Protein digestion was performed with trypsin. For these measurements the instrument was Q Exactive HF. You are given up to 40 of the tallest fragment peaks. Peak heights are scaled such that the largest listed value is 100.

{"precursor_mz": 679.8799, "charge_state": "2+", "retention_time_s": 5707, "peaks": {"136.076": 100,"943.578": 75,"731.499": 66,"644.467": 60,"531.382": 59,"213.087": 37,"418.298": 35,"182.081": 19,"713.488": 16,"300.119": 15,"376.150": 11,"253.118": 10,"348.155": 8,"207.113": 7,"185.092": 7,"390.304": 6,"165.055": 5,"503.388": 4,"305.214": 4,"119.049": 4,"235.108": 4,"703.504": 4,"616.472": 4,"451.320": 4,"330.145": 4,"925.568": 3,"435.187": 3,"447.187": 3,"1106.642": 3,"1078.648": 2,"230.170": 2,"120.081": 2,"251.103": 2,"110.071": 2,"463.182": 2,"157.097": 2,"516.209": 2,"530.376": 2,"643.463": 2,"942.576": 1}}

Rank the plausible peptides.
  [TMTpro]-LIISPDYAY (0.99)

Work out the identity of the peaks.
182.08 y1
253.12 y2
418.30 b1
531.38 b2
644.47 b3
731.50 b4
943.58 b6
1106.64 b7
235.11 y2-18
713.49 b4-18
925.57 b6-18
390.30 a1
503.39 a2
616.47 a3
703.50 a4
1078.65 a7
157.10 internal-SP-28
185.09 internal-SP
213.09 internal-PD
300.12 internal-SPD
376.15 internal-PDY
447.19 internal-PDYA
463.18 internal-SPDY
136.08 Imm-Y
305.21 intact tag